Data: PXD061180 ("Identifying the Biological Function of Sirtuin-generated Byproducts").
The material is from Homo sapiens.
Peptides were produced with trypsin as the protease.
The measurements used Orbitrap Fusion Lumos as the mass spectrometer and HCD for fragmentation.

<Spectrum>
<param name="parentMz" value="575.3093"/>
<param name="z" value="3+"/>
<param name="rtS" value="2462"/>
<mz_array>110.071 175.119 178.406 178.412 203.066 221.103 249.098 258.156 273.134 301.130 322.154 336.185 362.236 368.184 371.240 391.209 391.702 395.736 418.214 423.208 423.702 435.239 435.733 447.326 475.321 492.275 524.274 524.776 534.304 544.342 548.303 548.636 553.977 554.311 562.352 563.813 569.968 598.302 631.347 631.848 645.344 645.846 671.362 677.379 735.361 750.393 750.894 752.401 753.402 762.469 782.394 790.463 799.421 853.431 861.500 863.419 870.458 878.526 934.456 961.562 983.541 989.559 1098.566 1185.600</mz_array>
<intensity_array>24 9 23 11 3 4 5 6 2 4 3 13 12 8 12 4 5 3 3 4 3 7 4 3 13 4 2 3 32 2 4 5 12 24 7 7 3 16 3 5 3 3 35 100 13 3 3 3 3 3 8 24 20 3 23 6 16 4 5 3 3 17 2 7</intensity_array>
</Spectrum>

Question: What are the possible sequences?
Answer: (tmtpro)-GISDLAQHYLM(ox)R - firm

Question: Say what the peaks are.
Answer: Imm-H (110.07), y(1)+ (175.12), int. SD (203.07), y(2)-CH4SO+ (258.16), int. HY-CO (273.13), int. HY (301.13), y(2)+ (322.15), y(5)-CH4SO++ (336.19), b(1)+ (362.24), y(5)++ (368.18), y(3)-CH4SO+ (371.24), y(3)-NH3+ (418.21), y(6)-NH3++ (423.70), y(3)+ (435.24), a(2)+ (447.33), b(2)+ (475.32), y(8)-CH4SO++ (492.28), y(8)++ (524.27), y(8)++ M+1 (524.78), y(4)-CH4SO+ (534.30), b(3)-H2O+ (544.34), precursor-CH4SO+++ (553.98), precursor-CH4SO+++ M+1 (554.31), b(3)+ (562.35), b(8)++ (563.81), y(4)+ (598.30), b(9)++ (645.34), b(9)++ M+1 (645.85), y(5)-CH4SO+ (671.36), b(4)+ (677.38), y(5)+ (735.36), a(5)+ (762.47), b(5)+ (790.46), y(6)-CH4SO+ (799.42), b(6)+ (861.50), y(6)+ (863.42), y(7)-CH4SO+ (870.46), y(7)+ (934.46), a(7)+ (961.56), y(8)-CH4SO+ (983.54), b(7)+ (989.56), y(9)-CH4SO+ (1098.57), y(10)-CH4SO+ (1185.60)

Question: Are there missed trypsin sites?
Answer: Count: 0.